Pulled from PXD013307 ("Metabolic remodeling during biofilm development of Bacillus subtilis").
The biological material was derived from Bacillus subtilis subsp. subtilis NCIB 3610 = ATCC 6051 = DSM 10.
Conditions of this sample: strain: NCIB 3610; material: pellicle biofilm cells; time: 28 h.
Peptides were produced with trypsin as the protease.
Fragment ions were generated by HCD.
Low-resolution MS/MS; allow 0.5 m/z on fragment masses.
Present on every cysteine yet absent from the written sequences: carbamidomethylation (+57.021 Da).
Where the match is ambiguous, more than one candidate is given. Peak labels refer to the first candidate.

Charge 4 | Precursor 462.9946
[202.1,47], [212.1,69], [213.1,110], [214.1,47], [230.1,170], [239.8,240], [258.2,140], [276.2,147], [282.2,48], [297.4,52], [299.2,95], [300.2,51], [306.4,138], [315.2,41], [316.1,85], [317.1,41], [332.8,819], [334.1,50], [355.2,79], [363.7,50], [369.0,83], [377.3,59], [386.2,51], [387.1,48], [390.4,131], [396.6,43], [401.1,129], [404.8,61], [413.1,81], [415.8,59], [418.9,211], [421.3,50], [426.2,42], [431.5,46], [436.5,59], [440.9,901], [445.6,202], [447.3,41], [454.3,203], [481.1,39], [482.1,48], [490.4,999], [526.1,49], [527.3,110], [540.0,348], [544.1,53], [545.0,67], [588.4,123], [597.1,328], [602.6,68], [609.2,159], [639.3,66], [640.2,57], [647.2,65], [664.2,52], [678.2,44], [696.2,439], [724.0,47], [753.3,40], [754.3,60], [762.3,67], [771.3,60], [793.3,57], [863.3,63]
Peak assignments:
- y3++, 239.8
- y5++, 332.8
- y6++, 390.4
- y7++, 440.9
- y8++, 490.4
- y9++, 540.0
- b5, 544.1
- y10++, 597.1
- y5, 664.2
- b7, 771.3
Top candidate: QKETGLNVVTDGEFRR (prob. 0.99)
Calculated monoisotopic mass: 1847.9490 Da
Precursor mass error: +0.2 ppm
Matched intensity: 46%
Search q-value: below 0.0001
Taxon: Bacillus subtilis
Residues the ladder does not order: Q1-G5, G12-E13, F14-R16